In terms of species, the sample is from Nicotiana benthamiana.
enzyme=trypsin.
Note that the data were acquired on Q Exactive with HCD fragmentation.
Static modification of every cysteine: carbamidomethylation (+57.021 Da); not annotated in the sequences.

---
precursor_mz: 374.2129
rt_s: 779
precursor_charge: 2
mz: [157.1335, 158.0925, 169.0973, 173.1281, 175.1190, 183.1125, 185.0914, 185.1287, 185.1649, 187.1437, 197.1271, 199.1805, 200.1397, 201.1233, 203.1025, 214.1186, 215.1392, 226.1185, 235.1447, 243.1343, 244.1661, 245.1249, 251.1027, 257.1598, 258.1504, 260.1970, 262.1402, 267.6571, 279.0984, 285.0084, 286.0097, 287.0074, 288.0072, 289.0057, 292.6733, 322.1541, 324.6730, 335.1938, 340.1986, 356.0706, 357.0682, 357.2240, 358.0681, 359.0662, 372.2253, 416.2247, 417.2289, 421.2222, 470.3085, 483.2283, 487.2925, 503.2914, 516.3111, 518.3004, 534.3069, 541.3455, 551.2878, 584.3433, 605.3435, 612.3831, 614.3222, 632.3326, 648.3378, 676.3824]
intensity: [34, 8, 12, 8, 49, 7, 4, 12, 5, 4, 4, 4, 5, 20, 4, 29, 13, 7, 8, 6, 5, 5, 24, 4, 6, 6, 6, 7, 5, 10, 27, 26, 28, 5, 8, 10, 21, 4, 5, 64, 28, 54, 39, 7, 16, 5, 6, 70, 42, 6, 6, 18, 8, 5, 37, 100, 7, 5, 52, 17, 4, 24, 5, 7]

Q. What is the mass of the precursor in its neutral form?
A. Evaluating 2 × (m/z − 1.00728) gives 746.411 Da.

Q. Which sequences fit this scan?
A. AAAIVM(ox)R, secure

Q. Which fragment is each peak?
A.
ion	m/z
y1-NH3	158.0925
y1	175.1190
b3	214.1186
y4++	267.6571
y2	322.1541
y3-CH4SO	357.2240
y3	421.2222
y4-CH4SO	470.3085
y4	534.3069
y5-CH4SO	541.3455
y5	605.3435
y6-CH4SO	612.3831
y6	676.3824

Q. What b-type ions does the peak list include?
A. b3.